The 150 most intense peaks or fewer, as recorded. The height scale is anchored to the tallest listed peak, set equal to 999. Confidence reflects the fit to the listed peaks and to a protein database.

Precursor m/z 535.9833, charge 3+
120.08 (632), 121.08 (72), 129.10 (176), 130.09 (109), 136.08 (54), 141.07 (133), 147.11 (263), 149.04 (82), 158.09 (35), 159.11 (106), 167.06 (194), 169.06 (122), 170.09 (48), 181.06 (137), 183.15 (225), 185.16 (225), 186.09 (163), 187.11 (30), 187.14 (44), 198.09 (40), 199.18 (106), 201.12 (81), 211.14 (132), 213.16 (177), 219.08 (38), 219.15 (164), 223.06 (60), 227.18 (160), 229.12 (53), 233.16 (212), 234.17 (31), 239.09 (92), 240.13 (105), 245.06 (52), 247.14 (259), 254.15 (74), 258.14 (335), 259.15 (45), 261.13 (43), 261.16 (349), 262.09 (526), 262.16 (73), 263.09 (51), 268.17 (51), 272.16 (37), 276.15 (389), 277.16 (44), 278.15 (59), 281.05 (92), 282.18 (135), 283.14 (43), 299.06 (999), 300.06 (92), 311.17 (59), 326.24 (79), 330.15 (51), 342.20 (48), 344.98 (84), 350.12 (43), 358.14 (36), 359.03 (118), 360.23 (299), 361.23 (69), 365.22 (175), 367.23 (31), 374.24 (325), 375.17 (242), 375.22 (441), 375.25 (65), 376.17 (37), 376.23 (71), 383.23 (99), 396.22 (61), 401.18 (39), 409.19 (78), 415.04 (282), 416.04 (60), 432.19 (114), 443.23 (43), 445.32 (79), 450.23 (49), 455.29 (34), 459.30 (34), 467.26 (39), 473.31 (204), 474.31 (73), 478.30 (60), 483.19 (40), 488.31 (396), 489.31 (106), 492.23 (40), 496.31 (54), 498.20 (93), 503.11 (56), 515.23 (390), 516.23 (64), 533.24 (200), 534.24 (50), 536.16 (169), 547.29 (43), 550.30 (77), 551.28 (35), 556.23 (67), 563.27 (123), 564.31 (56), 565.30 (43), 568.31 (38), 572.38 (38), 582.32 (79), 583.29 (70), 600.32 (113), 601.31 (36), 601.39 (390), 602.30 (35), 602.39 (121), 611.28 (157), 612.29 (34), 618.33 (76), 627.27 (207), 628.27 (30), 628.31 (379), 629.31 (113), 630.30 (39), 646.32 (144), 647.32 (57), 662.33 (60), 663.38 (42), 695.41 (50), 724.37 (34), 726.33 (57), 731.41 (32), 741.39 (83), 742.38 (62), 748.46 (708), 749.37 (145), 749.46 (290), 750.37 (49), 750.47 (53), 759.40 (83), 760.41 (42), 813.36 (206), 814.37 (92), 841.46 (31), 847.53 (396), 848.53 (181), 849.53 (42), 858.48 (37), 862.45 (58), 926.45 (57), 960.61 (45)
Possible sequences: {"NM[Oxidation]LGTIIVFLLVEK": "high"}
Mods: oxidation on M2; Chemical formula: C75H128N16O20S; Monoisotopic mass: 1604.9212 Da; Precursor neutral mass: 1604.928 Da; Residues the ladder does not order: N1-M2
Labelled peaks:
120.08	imm F
121.08	imm F iso1
129.10	y(1)-H2O
130.09	y(1)-NH3
147.11	y(1)
185.16	internal IV-CO
198.09	b(2)-CH4SO
199.18	internal II-CO
201.12	internal VE-CO
213.16	internal IV
219.15	internal VF-CO
227.18	internal II
229.12	internal VE
233.16	internal FL-CO
234.17	internal FL-CO iso1
245.06	b(2)-NH3
247.14	internal VF
254.15	internal LGT-H2O
258.14	y(2)-H2O
259.15	y(2)-H2O iso1
261.13	internal M[Oxidation]L
261.16	internal FL
262.09	b(2)
262.16	internal FL iso1
263.09	b(2) iso1
272.16	internal LGT
276.15	y(2)
277.16	y(2) iso1
311.17	b(3)-CH4SO
326.24	internal IIV
342.20	internal LVE
358.14	b(3)-NH3
360.23	internal IVF
361.23	internal IVF iso1
374.24	internal FLL
375.17	b(3)
375.22	y(3)
375.25	internal FLL iso1
376.17	b(3) iso1
376.23	y(3) iso1
432.19	b(4)
455.29	internal LLVE
473.31	internal IIVF
474.31	internal IIVF iso1
488.31	y(4)
489.31	y(4) iso1
515.23	b(5)-H2O
516.23	b(5)-H2O iso1
533.24	b(5)
534.24	b(5) iso1
582.32	b(6)-CH4SO
601.39	y(5)
602.39	y(5) iso1
618.33	a(6)
628.31	b(6)-H2O
629.31	b(6)-H2O iso1
646.32	b(6)
647.32	b(6) iso1
695.41	b(7)-CH4SO
731.41	a(7)
741.39	b(7)-H2O
742.38	b(7)-NH3
748.46	y(6)
749.46	y(6) iso1
750.47	y(6) iso2
759.40	b(7)
760.41	b(7) iso1
841.46	b(8)-NH3
847.53	y(7)
848.53	y(7) iso1
849.53	y(7) iso2
858.48	b(8)
960.61	y(8)

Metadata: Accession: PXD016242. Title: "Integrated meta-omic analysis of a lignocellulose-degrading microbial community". Experimental condition: organism: SEM1b microbial consortium (Ruminiclostridium thermocellum, Coprothermobacter proteolyticus, Methanothermobacter thermautotrophicus and others); material: cells from culture; medium: spruce cellulose medium; time: 18 h. Proteolysis was carried out with trypsin. Mass spectrometer Q Exactive, fragmentation HCD.